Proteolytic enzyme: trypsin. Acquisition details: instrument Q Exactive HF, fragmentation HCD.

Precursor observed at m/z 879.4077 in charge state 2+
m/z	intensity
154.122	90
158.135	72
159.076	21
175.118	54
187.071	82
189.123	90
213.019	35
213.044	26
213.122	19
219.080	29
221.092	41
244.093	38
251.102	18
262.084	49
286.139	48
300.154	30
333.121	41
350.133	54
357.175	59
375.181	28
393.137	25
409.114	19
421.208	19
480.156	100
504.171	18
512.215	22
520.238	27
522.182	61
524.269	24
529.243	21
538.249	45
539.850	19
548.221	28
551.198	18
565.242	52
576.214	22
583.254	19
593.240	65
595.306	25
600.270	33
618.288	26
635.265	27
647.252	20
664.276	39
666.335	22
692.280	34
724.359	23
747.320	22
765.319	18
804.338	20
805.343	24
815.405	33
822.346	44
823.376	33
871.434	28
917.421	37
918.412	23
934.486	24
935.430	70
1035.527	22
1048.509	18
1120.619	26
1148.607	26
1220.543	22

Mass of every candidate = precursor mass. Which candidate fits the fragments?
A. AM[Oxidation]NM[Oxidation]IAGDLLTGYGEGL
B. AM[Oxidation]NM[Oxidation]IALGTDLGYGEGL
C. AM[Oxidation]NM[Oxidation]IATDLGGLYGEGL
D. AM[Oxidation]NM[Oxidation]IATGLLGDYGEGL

D

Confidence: confident, 99%
Peak identities: internal-TG at 159.076; internal-GE at 187.071; y2 at 189.123; b2 at 219.080; internal-YG at 221.092; internal-GEG at 244.093; internal-M[Oxidation]N at 262.084; internal-LGD at 286.139; y3-H2O at 300.154; b3 at 333.121; internal-YGE at 350.133; y4-H2O at 357.175; y4 at 375.181; internal-GDYG at 393.137; b4 at 480.156; y5-H2O at 520.238; b5-CH4SO at 529.243; y5 at 538.249; a5 at 565.242; b5-NH3 at 576.214; b5 at 593.240; y6-H2O at 635.265; b6-NH3 at 647.252; b6 at 664.276; y7-H2O at 692.280; b7-H2O at 747.320; b7 at 765.319; b8-H2O at 804.338; b8 at 822.346; y8 at 823.376; b9-CH4SO at 871.434; b9-H2O at 917.421; b9-NH3 at 918.412; b9 at 935.430; b10 at 1048.509; b12 at 1220.543